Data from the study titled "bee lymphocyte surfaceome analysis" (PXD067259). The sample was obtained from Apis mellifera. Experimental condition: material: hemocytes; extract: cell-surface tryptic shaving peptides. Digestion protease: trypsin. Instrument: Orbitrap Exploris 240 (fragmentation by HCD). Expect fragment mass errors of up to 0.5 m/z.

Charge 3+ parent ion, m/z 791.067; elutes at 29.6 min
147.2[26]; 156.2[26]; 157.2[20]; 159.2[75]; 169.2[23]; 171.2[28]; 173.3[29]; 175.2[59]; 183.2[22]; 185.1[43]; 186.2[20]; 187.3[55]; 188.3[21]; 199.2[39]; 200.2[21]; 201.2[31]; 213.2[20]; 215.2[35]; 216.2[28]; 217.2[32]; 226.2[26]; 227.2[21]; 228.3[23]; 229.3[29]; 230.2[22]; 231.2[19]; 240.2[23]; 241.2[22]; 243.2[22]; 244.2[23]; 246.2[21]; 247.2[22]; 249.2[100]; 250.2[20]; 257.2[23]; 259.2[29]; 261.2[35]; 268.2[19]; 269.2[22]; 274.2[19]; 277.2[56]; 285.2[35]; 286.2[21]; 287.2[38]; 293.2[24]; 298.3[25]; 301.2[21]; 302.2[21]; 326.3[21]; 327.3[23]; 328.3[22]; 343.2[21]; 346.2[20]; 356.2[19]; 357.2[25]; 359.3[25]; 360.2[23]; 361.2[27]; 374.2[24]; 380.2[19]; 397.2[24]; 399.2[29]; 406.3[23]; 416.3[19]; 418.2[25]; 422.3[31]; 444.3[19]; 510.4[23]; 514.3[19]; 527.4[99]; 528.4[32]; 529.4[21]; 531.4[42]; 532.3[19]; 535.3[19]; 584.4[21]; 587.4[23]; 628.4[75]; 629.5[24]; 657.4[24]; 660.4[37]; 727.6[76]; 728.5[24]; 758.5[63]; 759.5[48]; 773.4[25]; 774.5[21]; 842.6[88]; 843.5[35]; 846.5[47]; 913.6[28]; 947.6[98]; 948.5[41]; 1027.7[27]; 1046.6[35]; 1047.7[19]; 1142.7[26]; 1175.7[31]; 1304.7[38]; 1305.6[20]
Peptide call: KPTGTTATPTSWDNADVTPAAIR
Estimated confidence: 99%
Monoisotopic mass: 2370.1816 Da; Explained intensity: 28%; Backbone bonds with an ion: 14 of 22; Observed mass: 2370.179 Da; Stretches of unproven order: K1-P2, G4-T5, T6-A7, P9-W12, P19-A20, A21-I22
Peak identities:
159.2 → Imm-W
175.2 → y1
226.2 → b2
243.2 → b5++
327.3 → b3
359.3 → y3
510.4 → y5-NH3
527.4 → y5
528.4 → y5 iso1
628.4 → y6
629.5 → y6 iso1
657.4 → b7
727.6 → y7
728.5 → y7 iso1
758.5 → b8
842.6 → y8
843.5 → y8 iso1
913.6 → y9
1027.7 → y10
1142.7 → y11